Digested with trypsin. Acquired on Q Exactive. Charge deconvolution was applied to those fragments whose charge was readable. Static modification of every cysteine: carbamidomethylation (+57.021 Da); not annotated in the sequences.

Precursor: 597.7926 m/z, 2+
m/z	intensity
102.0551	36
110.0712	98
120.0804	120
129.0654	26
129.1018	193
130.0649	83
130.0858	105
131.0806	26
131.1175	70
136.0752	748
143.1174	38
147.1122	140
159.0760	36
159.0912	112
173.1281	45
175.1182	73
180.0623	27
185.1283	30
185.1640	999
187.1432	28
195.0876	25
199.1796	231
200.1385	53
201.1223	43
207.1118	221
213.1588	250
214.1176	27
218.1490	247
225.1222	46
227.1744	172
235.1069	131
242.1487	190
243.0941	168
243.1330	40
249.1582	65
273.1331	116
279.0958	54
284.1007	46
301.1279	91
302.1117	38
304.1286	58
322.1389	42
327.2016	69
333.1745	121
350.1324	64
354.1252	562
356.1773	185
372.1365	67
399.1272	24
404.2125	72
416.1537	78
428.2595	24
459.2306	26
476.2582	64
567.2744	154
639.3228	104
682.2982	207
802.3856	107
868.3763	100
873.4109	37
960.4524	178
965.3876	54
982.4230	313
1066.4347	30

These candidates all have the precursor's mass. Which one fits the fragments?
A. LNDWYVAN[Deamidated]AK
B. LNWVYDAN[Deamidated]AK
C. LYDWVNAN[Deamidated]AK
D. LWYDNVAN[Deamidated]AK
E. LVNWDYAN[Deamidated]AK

Candidate E: LVNWDYAN[Deamidated]AK. Ion matches (b and y): 4 for A, 5 for B, 4 for C, 4 for D and 10 for E.

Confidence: near certain, 99%
Peak identities:
129.10,y1-18
130.09,y1-17
136.08,Y immonium
147.11,y1
159.09,W immonium
185.16,a2
200.14,y2-18
201.12,y2-17
207.11,int(YA-28)
213.16,b2
214.12,int(VN)
218.15,y2
235.11,int(YA)
273.13,int(NW-28)
279.10,int(DY)
301.13,int(NW)
302.11,int(WD)
327.20,b3
333.17,y3
350.13,int(DYA)
404.21,y4
416.15,int(NWD)
567.27,y5
682.30,y6
868.38,y7
965.39,y8-17
982.42,y8